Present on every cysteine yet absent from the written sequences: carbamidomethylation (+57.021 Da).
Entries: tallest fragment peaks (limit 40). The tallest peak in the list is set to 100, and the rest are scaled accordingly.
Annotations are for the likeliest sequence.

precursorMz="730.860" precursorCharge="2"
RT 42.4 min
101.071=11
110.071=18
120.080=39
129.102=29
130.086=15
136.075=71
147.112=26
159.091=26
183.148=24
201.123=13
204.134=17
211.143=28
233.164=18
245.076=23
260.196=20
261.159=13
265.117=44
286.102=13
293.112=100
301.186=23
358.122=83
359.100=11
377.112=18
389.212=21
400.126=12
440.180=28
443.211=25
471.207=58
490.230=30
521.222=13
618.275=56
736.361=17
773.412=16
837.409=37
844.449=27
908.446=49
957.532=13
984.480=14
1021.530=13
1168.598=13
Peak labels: 147.112 y1+, 204.134 y2+, 389.212 y4+, 736.361 y7+, 837.409 y8+, 908.446 y9+, 1021.530 y10+, 1168.598 y11+, 293.112 b2+, 440.180 b3+, 129.102 y1-H2O+, 130.086 y1-NH3+, 773.412 y8-CH4SO+, 844.449 y9-CH4SO+, 957.532 y10-CH4SO+, 265.117 a2+, 233.164 FL-CO internal, 261.159 FL internal, 101.071 imm(Q), 120.080 imm(F), 136.075 imm(Y)
Likeliest peptide: YEFLATTM[Oxidation]VGQGK, almost certain
Mods: oxidation on M8 | Calculated mass: 1459.7017 Da | Matched intensity: 55% | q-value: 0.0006

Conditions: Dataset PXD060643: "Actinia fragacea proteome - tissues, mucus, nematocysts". Species: Actinia fragacea. Enzyme: trypsin. MS/MS acquired on Q Exactive HF.